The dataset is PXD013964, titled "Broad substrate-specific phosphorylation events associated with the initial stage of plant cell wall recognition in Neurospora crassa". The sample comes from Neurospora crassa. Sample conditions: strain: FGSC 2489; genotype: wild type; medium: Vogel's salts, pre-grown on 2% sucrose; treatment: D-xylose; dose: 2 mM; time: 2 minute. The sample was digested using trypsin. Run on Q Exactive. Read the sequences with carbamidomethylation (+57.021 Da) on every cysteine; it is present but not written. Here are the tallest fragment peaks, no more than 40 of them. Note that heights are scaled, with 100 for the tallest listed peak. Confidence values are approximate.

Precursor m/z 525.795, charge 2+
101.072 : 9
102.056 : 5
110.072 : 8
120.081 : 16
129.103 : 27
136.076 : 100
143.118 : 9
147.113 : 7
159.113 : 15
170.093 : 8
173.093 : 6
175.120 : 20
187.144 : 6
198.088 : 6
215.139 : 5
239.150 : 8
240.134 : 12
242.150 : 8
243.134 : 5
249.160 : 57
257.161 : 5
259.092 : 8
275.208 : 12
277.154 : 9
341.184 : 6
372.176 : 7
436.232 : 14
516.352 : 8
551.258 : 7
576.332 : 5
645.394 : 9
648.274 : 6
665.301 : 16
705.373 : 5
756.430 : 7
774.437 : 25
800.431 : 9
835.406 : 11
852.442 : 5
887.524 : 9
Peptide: YLEELQKK, 99%
Chemical formula: C48H79N11O15; Calculated mass: 1049.5757 Da; Cleavages seen: 6 of 7; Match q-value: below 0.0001; Taxon: Neurospora crassa; Neutral mass: 1049.575 Da
Ions assigned:
147.113,y(1)
275.208,y(2)
516.352,y(4)
645.394,y(5)
774.437,y(6)
887.524,y(7)
277.154,b(2)
129.103,y(1)-H2O
756.430,y(6)-H2O
249.160,a(2)
215.139,internal LE-CO
242.150,internal LQ
243.134,internal LE
257.161,internal QK
259.092,internal EE
372.176,internal LEE
101.072,imm Q
102.056,imm E
136.076,imm Y